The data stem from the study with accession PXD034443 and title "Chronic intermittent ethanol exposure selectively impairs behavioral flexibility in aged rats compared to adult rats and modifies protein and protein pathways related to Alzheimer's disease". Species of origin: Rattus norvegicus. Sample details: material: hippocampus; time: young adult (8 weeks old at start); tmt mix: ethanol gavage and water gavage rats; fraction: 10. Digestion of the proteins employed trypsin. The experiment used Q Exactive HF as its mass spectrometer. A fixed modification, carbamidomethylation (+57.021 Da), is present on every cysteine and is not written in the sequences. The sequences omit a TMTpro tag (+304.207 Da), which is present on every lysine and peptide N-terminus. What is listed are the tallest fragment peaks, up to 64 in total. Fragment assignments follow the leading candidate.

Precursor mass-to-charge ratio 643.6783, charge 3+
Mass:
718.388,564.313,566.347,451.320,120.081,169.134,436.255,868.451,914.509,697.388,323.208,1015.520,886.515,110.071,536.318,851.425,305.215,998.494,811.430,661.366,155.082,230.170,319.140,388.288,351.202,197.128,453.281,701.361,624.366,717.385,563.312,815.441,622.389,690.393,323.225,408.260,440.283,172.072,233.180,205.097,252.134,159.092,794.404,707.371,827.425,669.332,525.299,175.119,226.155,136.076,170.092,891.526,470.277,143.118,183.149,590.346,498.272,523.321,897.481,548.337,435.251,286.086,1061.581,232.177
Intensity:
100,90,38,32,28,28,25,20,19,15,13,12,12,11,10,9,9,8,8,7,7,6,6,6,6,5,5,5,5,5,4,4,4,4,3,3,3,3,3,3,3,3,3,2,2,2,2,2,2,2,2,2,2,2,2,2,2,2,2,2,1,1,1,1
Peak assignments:
m/z 451.32: y1 +K
m/z 566.35: y2 +D
m/z 697.39: y3 +M
m/z 811.43: y4 +N
m/z 868.45: y5 +G
m/z 1015.52: y6 +F
m/z 436.26: b1 +M
m/z 564.31: b2 +Q
m/z 661.37: b3 +P
m/z 718.39: b4 +G
m/z 815.44: b5 +P
m/z 914.51: b6 +V
m/z 1061.58: b7 +F
m/z 548.34: y2-18
m/z 794.40: y4-17
m/z 851.43: y5-17
m/z 998.49: y6-17
m/z 701.36: b4-17
m/z 897.48: b6-17
m/z 408.26: a1
m/z 536.32: a2
m/z 690.39: a4
m/z 886.52: a6
m/z 155.08: int PG
m/z 169.13: int PV-28
m/z 172.07: int GN
m/z 197.13: int PV
m/z 205.10: int FG
m/z 252.13: int PGP
m/z 319.14: int FGN
m/z 351.20: int PGPV
m/z 498.27: int PGPVF
m/z 120.08: Imm-F
m/z 305.22: cleaved tag
Call: MQPGPVFGNMDK (confidence 99%)
Calculated monoisotopic mass: 1928.0145 Da; Error: -0.8 ppm